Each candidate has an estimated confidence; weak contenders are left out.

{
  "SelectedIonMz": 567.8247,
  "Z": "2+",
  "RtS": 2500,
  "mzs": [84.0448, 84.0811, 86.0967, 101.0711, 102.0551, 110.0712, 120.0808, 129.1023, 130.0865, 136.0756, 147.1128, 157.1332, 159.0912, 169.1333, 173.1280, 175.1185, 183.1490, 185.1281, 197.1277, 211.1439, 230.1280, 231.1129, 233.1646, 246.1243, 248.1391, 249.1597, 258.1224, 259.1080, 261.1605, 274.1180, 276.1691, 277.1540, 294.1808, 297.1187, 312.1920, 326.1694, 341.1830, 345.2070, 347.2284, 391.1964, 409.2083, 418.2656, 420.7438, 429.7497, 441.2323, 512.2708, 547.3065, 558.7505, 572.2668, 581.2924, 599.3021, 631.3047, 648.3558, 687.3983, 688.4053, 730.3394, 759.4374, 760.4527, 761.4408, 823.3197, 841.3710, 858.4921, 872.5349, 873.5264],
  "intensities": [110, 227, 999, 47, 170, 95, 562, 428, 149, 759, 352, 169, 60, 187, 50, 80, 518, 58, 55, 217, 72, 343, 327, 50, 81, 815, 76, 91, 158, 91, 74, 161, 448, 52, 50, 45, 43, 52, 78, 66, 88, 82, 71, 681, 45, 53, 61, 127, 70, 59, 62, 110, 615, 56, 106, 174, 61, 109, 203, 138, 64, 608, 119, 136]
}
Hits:
  YIPITEASIK: near certain
Formula: C53H87N11O16
Precursor mass error: +1.4 ppm
Measured neutral mass: 1133.635 Da
Residues whose order the peaks leave open: Y1-I2, S8-I9
Ions assigned: 84.0448 is imm(E-H2O), 84.0811 is imm(K-NH3), 86.0967 is imm(L/I), 102.0551 is imm(E), 129.1023 is y1-H2O, 130.0865 is y1-NH3, 136.0756 is imm(Y), 147.1128 is y1, 183.1490 is internal IP-CO, 211.1439 is internal IP, 249.1597 is a2, 277.1540 is b2, 294.1808 is internal PIT-H2O, 312.1920 is internal PIT, 347.2284 is y3, 418.2656 is y4, 420.7438 is y8-H2O(2+), 429.7497 is y8(2+), 441.2323 is internal PITE, 512.2708 is internal PITEA, 547.3065 is y5, 599.3021 is internal PITEAS, 648.3558 is y6, 761.4408 is y7, 858.4921 is y8

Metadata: The biological source of the sample is Maribacter sp. MAR_2009_72. The digesting enzyme was trypsin. Spectra from Q Exactive HF, fragmentation method HCD.